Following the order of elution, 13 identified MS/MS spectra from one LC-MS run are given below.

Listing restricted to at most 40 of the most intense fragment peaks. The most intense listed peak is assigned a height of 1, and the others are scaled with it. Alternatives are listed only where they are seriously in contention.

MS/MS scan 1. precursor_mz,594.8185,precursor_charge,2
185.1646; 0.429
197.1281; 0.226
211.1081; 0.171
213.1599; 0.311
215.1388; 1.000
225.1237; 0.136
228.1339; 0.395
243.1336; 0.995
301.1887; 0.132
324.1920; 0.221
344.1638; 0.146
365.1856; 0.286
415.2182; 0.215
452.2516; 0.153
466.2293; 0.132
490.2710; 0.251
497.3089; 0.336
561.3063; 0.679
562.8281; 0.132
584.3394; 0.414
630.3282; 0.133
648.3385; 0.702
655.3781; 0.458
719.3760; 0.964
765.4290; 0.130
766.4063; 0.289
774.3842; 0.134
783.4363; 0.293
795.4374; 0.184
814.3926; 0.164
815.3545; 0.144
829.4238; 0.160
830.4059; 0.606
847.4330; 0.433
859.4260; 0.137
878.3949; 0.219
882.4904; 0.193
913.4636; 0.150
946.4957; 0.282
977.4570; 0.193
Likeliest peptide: ELVQASPVM(+15.99)AK
Confidence: very high, 99%
Marked peaks: {"185.1646": "int. LV-CO", "197.1281": "int. PV", "213.1599": "int. LV", "215.1388": "a2", "225.1237": "b2-H2O", "228.1339": "int. VQ", "243.1336": "b2", "301.1887": "y3-CH4SO", "324.1920": "b3-H2O", "344.1638": "int. PVM(+15.99)", "365.1856": "y3", "415.2182": "y8-H2O++", "452.2516": "b4-H2O", "497.3089": "y5-CH4SO", "561.3063": "y5", "584.3394": "y6-CH4SO", "630.3282": "y6-H2O", "648.3385": "y6", "655.3781": "y7-CH4SO", "719.3760": "y7", "783.4363": "y8-CH4SO", "829.4238": "y8-H2O", "830.4059": "y8-NH3", "847.4330": "y8", "946.4957": "y9"}

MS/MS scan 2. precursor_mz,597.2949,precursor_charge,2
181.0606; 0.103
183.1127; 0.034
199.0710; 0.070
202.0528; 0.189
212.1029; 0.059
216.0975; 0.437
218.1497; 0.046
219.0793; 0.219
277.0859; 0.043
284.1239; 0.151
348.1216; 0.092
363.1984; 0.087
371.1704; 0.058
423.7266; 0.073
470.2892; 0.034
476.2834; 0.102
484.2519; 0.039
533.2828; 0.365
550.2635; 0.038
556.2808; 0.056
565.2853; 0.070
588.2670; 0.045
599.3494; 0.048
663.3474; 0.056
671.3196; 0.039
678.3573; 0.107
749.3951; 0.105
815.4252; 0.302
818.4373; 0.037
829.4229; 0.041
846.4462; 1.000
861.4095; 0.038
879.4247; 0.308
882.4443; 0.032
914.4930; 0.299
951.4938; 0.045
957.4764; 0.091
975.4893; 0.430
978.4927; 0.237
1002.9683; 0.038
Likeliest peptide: SQVSEIM(+15.99)LDR
Confidence: high, 90%
Marked peaks: {"199.0710": "b2-NH3", "216.0975": "b2", "550.2635": "y4", "599.3494": "y5-CH4SO", "663.3474": "y5", "815.4252": "y7-CH4SO", "861.4095": "y7-H2O", "879.4247": "y7", "914.4930": "y8-CH4SO", "978.4927": "y8"}

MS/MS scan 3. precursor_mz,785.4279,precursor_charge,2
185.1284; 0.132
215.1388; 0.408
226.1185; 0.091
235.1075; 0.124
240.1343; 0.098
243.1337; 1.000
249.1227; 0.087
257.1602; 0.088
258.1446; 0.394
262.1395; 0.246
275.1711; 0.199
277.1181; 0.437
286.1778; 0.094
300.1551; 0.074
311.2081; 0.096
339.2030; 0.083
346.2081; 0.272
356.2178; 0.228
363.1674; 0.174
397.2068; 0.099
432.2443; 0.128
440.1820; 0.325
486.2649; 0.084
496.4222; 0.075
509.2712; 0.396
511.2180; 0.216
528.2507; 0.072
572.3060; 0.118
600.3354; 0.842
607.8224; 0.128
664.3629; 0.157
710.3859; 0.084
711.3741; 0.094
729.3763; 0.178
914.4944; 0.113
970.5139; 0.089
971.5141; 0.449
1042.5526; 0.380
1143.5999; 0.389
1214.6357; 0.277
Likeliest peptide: LELATAGGKEPAGIDK
Confidence: very high, 99%
Marked peaks: {"185.1284": "int. LA", "215.1388": "a2", "226.1185": "int. PAG", "240.1343": "int. KE-H2O", "243.1337": "b2", "258.1446": "int. KE", "262.1395": "y2", "286.1778": "int. LAT", "339.2030": "int. PAGI", "356.2178": "b3", "432.2443": "y4", "486.2649": "y10++", "572.3060": "y12++", "600.3354": "y6", "607.8224": "y13++", "664.3629": "y14++", "729.3763": "y7", "914.4944": "y9", "970.5139": "b10", "971.5141": "y10", "1042.5526": "y11", "1143.5999": "y12", "1214.6357": "y13"}

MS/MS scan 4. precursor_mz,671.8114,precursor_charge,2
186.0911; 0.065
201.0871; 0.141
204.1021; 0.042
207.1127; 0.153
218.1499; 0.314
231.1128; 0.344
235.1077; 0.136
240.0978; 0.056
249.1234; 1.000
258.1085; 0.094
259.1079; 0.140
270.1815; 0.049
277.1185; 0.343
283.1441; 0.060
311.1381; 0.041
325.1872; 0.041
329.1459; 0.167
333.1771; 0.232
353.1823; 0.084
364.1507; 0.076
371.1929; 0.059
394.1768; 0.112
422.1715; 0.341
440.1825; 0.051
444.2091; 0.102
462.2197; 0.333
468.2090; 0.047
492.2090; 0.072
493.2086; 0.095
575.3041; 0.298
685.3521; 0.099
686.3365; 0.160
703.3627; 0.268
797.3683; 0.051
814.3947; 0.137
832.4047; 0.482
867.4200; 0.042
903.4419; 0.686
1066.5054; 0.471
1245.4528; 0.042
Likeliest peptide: EFYAEQIEDAK
Confidence: very high, 99%
Marked peaks: {"201.0871": "int. AE", "207.1127": "int. YA-CO", "218.1499": "y2", "235.1077": "int. YA", "240.0978": "int. EQ-H2O", "249.1234": "a2", "258.1085": "int. EQ", "259.1079": "b2-H2O", "277.1185": "b2", "283.1441": "int. FY-CO", "311.1381": "int. FY", "329.1459": "int. AEQ", "333.1771": "y3", "353.1823": "int. EQI-H2O", "364.1507": "int. YAE", "371.1929": "int. EQI", "422.1715": "b3-H2O", "440.1825": "b3", "444.2091": "y4-H2O", "462.2197": "y4", "492.2090": "int. YAEQ", "493.2086": "b4-H2O", "575.3041": "y5", "685.3521": "y6-H2O", "686.3365": "y6-NH3", "703.3627": "y6", "814.3947": "y7-H2O", "832.4047": "y7", "903.4419": "y8", "1066.5054": "y9"}

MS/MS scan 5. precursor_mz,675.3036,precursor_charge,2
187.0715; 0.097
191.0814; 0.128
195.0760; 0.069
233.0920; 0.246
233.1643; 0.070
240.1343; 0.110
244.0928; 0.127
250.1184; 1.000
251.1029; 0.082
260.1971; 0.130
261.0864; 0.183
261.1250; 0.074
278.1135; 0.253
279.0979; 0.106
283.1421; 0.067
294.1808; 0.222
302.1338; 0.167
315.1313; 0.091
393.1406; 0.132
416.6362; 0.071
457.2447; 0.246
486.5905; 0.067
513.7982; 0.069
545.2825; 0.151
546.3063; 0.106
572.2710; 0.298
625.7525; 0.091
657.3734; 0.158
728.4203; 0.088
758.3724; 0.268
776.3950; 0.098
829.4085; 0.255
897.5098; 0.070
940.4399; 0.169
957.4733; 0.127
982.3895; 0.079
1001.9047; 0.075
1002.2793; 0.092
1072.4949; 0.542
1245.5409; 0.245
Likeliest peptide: NYDQASVDYFK
Confidence: very high, 99%
Marked peaks: {"244.0928": "int. DQ", "250.1184": "a2", "251.1029": "int. YD-CO", "261.0864": "b2-NH3", "278.1135": "b2", "279.0979": "int. YD", "294.1808": "y2", "302.1338": "int. SVD", "315.1313": "int. DQA", "393.1406": "b3", "457.2447": "y3", "572.2710": "y4", "758.3724": "y6", "829.4085": "y7", "940.4399": "y8-NH3", "957.4733": "y8", "1072.4949": "y9"}

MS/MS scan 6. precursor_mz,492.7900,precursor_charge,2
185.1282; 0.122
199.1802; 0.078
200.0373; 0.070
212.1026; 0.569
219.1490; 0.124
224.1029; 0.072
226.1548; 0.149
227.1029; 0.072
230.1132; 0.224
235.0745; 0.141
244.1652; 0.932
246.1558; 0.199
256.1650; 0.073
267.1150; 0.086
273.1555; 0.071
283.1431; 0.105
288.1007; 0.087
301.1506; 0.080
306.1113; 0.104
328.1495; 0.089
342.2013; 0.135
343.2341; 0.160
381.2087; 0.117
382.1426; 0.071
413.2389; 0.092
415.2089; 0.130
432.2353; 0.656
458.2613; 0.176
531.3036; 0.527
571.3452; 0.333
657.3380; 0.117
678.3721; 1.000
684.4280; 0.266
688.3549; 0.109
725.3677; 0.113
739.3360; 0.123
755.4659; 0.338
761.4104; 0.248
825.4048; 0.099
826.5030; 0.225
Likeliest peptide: ASAALLDVPK
Confidence: very high, 99%
Marked peaks: {"185.1282": "int. AL", "212.1026": "b3-H2O", "226.1548": "y2-H2O", "230.1132": "b3", "244.1652": "y2", "256.1650": "int. AAL", "273.1555": "a4", "283.1431": "b4-H2O", "301.1506": "b4", "342.2013": "int. LLD", "343.2341": "y3", "413.2389": "int. ALLD", "458.2613": "y4", "571.3452": "y5", "684.4280": "y6", "755.4659": "y7", "826.5030": "y8"}
Apparently also in the isolation window: ASM(+15.99)FVWAR [z=2] - y2 246.1558, b3 306.1113, y3 432.2353, y4 531.3036, y5 678.3721, y6 825.4048

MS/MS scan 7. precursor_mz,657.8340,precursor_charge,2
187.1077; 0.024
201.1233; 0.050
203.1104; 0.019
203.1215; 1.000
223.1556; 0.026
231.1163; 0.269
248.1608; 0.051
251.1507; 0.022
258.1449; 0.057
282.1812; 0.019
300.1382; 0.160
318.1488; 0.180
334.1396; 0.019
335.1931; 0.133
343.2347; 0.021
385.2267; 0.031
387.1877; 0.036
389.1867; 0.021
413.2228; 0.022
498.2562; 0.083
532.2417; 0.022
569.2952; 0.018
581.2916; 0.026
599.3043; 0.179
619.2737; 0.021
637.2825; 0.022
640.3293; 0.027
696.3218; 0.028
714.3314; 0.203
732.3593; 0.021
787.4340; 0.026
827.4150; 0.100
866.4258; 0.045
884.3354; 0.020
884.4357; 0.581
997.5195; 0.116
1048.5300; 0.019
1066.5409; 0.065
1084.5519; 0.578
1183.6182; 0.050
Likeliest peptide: MVSLGIDTYSTK
Confidence: very high, 99%
Marked peaks: {"187.1077": "int. VS", "201.1233": "int. SL", "203.1215": "a2", "231.1163": "b2", "248.1608": "y2", "258.1449": "int. SLG", "300.1382": "b3-H2O", "318.1488": "b3", "335.1931": "y3", "387.1877": "int. GIDT", "413.2228": "b4-H2O", "498.2562": "y4", "581.2916": "y5-H2O", "599.3043": "y5", "696.3218": "y6-H2O", "714.3314": "y6", "827.4150": "y7", "866.4258": "y8-H2O", "884.4357": "y8", "997.5195": "y9", "1066.5409": "y10-H2O", "1084.5519": "y10", "1183.6182": "y11"}

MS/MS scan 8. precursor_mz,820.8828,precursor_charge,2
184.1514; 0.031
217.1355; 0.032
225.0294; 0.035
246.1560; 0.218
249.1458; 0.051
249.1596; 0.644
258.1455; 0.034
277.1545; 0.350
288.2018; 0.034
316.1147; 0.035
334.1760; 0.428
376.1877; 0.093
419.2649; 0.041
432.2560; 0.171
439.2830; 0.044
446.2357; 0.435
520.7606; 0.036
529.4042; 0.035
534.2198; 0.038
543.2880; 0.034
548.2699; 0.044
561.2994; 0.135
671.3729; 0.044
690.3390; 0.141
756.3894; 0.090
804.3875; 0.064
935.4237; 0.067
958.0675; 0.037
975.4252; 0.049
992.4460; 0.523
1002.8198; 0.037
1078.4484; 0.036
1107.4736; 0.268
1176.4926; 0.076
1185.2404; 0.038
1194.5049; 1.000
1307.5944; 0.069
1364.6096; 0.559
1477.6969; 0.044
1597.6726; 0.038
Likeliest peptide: YLGISDGNMEEGSLR
Confidence: very high, 99%
Marked peaks: {"249.1596": "a2", "258.1455": "int. GIS", "277.1545": "b2", "288.2018": "y2", "316.1147": "int. EEG", "334.1760": "b3", "432.2560": "y4", "543.2880": "y5-H2O", "561.2994": "y5", "690.3390": "y6", "935.4237": "y8", "975.4252": "y9-NH3", "992.4460": "y9", "1107.4736": "y10", "1176.4926": "y11-H2O", "1194.5049": "y11", "1307.5944": "y12", "1364.6096": "y13", "1477.6969": "y14"}

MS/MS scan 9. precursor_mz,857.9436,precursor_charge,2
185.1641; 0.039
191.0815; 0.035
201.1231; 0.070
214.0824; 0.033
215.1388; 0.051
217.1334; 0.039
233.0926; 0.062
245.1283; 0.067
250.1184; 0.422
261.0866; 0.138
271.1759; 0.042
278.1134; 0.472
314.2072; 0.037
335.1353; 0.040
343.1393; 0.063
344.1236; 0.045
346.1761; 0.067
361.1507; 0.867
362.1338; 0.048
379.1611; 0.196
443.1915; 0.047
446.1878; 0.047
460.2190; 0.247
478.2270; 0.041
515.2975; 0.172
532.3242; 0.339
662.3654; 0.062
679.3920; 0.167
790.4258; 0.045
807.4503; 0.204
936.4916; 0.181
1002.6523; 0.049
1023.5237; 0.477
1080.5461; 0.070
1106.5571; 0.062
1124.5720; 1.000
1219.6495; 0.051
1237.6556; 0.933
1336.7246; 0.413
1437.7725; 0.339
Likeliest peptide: NYTVITSEQFPFIR
Confidence: very high, 99%
Marked peaks: {"201.1231": "int. TV", "215.1388": "int. IT", "217.1334": "int. FP-CO", "245.1283": "int. FP", "250.1184": "a2", "261.0866": "b2-NH3", "271.1759": "y2-NH3", "278.1134": "b2", "314.2072": "int. TVI", "361.1507": "b3-H2O", "362.1338": "b3-NH3", "379.1611": "b3", "446.1878": "int. TSEQ", "460.2190": "b4-H2O", "478.2270": "b4", "515.2975": "y4-NH3", "532.3242": "y4", "662.3654": "y5-NH3", "679.3920": "y5", "790.4258": "y6-NH3", "807.4503": "y6", "936.4916": "y7", "1023.5237": "y8", "1106.5571": "y9-H2O", "1124.5720": "y9", "1219.6495": "y10-H2O", "1237.6556": "y10", "1336.7246": "y11", "1437.7725": "y12"}

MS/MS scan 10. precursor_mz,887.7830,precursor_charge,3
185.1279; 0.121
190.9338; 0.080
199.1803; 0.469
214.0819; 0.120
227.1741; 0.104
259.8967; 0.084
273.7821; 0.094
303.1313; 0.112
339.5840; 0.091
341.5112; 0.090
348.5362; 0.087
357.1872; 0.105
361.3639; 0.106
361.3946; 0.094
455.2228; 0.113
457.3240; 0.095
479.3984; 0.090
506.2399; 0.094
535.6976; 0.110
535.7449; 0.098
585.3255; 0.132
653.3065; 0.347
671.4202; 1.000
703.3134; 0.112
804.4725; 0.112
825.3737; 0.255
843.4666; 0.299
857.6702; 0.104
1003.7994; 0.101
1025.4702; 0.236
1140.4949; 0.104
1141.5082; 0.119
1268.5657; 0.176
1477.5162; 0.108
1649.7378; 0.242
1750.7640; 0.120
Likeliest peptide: LISGSAVALVTPFHQDGSIDFEAMR
Confidence: high, 90%
Marked peaks: {"199.1803": "a2", "227.1741": "b2", "303.1313": "int. SGSA", "506.2399": "y4", "653.3065": "y5", "703.3134": "y12++", "825.3737": "y14++", "1025.4702": "y9", "1140.4949": "y10", "1141.5082": "y10 M+1", "1268.5657": "y11", "1649.7378": "y14", "1750.7640": "y15"}

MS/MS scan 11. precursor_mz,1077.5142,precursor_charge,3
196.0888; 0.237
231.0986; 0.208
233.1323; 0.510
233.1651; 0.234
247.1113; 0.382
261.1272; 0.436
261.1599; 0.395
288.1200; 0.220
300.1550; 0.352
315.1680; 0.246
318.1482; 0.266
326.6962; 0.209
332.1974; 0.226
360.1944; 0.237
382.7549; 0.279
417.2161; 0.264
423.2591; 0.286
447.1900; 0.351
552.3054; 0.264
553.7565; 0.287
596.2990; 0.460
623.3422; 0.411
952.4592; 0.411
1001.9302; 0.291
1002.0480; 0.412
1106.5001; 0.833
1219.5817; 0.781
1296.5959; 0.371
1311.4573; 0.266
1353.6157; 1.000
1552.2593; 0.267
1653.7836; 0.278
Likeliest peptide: LFAKDDETEGLVM(+15.99)IGEIGGSAEEEAAEYIK
Confidence: high, 90%
Marked peaks: {"231.0986": "int. ET", "233.1323": "int. M(+15.99)I-CO", "233.1651": "a2", "247.1113": "int. VM(+15.99)", "261.1272": "int. M(+15.99)I", "261.1599": "b2", "288.1200": "int. TEG", "300.1550": "int. EGL", "315.1680": "int. AKD", "318.1482": "int. M(+15.99)IG", "332.1974": "b3", "360.1944": "int. LVM(+15.99)", "417.2161": "int. GLVM(+15.99)", "423.2591": "y3", "447.1900": "int. M(+15.99)IGE", "552.3054": "y4", "553.7565": "b10++", "623.3422": "y5", "952.4592": "y8", "1106.5001": "b10", "1219.5817": "b11", "1296.5959": "y12", "1353.6157": "y13"}

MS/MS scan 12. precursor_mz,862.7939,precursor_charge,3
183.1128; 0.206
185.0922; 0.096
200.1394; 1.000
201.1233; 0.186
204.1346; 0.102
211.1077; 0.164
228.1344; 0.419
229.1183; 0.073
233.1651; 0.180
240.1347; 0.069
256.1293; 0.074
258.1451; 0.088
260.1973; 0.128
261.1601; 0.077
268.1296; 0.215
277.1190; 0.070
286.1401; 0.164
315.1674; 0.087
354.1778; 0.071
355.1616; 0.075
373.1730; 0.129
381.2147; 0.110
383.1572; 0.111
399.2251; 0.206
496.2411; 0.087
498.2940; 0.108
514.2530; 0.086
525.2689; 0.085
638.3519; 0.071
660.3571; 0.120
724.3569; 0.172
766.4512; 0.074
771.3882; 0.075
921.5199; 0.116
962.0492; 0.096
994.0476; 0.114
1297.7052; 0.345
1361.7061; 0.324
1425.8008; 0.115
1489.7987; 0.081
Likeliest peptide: NLSGIDPSTLVKPAENLITM(+15.99)TDIK
Confidence: high, 90%
Marked peaks: {"183.1128": "int. LS-H2O", "185.0922": "int. PS", "200.1394": "a2", "201.1233": "int. LS", "211.1077": "b2-NH3", "228.1344": "b2", "229.1183": "int. ID", "240.1347": "int. LSG-H2O", "258.1451": "int. LSG", "260.1973": "y2", "286.1401": "int. GID", "315.1674": "b3", "354.1778": "b4-H2O", "355.1616": "b4-NH3", "373.1730": "int. SGID", "399.2251": "int. PSTL", "498.2940": "int. PSTLV", "525.2689": "int. PAENL", "638.3519": "int. PAENLI", "660.3571": "y6-CH4SO", "724.3569": "y6", "962.0492": "y18-CH4SO++", "994.0476": "y18++", "1297.7052": "y12-CH4SO", "1361.7061": "y12", "1425.8008": "y13-CH4SO", "1489.7987": "y13"}

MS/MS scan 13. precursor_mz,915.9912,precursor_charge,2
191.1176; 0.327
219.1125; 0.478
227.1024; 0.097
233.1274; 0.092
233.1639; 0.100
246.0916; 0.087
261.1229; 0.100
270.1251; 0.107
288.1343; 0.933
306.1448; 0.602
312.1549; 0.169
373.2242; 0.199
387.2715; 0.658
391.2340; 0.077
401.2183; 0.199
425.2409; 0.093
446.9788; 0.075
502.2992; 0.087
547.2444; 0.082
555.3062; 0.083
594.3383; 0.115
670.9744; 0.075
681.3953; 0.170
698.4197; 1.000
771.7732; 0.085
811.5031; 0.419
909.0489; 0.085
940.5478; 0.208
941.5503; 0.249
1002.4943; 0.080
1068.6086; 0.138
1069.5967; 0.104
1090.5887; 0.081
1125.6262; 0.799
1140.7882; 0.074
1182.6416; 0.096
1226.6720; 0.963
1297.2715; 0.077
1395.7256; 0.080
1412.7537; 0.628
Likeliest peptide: AFSIWTGQELPVDLVR
Confidence: very high, 99%
Marked peaks: {"191.1176": "a2", "219.1125": "b2", "288.1343": "b3-H2O", "306.1448": "b3", "312.1549": "int. PVD", "387.2715": "y3", "401.2183": "b4-H2O", "425.2409": "int. LPVD", "502.2992": "y4", "681.3953": "y6-NH3", "698.4197": "y6", "811.5031": "y7", "940.5478": "y8", "1068.6086": "y9", "1125.6262": "y10", "1226.6720": "y11", "1395.7256": "y12-NH3", "1412.7537": "y12"}

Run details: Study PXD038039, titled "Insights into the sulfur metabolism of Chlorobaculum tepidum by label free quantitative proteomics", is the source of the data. Species of origin: Chlorobaculum tepidum TLS. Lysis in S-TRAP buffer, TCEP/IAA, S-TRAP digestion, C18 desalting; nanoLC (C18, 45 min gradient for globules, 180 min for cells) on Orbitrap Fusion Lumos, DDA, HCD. Conditions of this sample: material: whole cell lysate; time: 40 hours post incubation. Enzyme: trypsin. Fragmentation technique: HCD.